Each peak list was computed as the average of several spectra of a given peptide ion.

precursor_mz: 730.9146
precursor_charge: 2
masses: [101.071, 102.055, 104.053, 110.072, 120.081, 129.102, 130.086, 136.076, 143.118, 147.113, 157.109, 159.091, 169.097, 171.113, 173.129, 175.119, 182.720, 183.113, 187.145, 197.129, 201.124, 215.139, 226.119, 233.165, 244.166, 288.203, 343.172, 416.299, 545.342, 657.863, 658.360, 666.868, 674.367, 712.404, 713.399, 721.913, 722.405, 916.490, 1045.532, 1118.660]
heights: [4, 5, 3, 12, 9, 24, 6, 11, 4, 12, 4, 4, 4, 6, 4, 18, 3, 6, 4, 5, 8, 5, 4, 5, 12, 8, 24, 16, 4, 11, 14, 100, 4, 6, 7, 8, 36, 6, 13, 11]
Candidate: RADAIFIEELRK
Confidence in the match: 90%
Elemental formula: C65H109N19O19
Monoisotopic mass: 1459.8147 Da
Bonds covered: 5 of 11
Taxon: Escherichia coli
Order not fixed by the main ion series: R1-D3, A4-F6, I7-E8, L10-R11
Explained peaks: 102.055 imm(E), 120.081 imm(F), 129.102 y1-H2O, 130.086 y1-NH3, 147.113 y1, 343.172 b3, 416.299 y3, 545.342 y4, 657.863 b11++, 658.360 b11++ M+1, 674.367 b6, 721.913 precursor-H2O++, 722.405 precursor-NH3++, 916.490 b8, 1045.532 b9, 1118.660 y9

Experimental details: Species of origin: Escherichia coli. How were the ions fragmented? By HCD.